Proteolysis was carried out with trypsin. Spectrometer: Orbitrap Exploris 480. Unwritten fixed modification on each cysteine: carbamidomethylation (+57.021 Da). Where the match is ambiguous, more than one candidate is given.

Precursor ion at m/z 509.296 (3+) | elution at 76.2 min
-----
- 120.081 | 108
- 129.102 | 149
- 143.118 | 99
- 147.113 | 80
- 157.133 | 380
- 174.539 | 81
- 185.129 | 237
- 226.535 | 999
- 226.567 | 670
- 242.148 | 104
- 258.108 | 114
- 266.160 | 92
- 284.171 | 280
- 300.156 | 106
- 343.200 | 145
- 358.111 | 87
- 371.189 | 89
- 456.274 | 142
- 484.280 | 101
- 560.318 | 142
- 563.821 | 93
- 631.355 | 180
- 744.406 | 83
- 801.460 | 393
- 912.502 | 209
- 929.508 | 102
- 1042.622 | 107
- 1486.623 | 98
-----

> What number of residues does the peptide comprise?
Length: 14 residues.

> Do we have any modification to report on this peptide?
No modifications to list.

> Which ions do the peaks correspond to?
801.46: y7
157.13: a2
284.17: y2
185.13: b2
912.50: y8-NH3
631.36: y5
129.10: y1-H2O
343.20: a4
560.32: y4
258.11: internal AEG
1042.62: y9
300.16: internal EGI
242.15: internal LQ
929.51: y8
484.28: b5
266.16: y2-H2O
371.19: b4
147.11: y1

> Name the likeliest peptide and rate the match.
LAEGILQGLAYLHK
Estimated confidence: near certain
Other contenders: none